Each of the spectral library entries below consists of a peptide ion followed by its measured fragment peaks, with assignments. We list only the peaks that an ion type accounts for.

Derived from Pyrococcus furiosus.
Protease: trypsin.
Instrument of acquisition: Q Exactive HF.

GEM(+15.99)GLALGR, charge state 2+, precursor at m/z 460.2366
159.08 27 a2+
175.12 44 y1+
187.07 22 b2+
205.06 13 internal M(+15.99)G
232.14 21 y2+
316.10 12 b3-H2O+
345.22 50 y3+
416.26 100 y4+
529.35 24 y5+
586.37 99 y6+
669.40 56 y7-CH4SO+
Certainty: 99%